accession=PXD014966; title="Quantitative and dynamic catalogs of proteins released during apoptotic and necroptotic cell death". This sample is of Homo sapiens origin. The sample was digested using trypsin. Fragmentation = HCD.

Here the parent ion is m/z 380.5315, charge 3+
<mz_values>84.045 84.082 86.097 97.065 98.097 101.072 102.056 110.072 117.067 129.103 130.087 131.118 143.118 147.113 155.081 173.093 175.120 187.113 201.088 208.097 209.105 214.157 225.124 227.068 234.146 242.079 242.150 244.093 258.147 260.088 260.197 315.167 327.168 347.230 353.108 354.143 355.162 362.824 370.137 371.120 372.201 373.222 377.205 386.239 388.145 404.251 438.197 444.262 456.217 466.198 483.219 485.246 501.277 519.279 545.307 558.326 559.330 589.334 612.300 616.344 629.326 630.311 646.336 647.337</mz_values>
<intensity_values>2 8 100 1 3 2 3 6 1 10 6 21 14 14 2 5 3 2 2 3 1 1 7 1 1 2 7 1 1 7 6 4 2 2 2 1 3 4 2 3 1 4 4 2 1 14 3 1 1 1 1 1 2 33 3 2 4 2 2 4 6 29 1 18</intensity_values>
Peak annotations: [(84.045, "Imm-E-H2O"), (86.097, "Imm-L/I"), (102.056, "Imm-E"), (110.072, "Imm-H"), (143.118, "a1"), (175.120, "y1"), (187.113, "y3 2+"), (258.147, "b2"), (354.143, "SEH internal"), (373.222, "y3"), (377.205, "y7 2+"), (444.262, "y4"), (485.246, "y9 2+"), (545.307, "y5"), (616.344, "y6")]
Candidate: (cam)-LSEHATAPTR
Confidence: 0.70
Other candidates: something unlisted (0.30)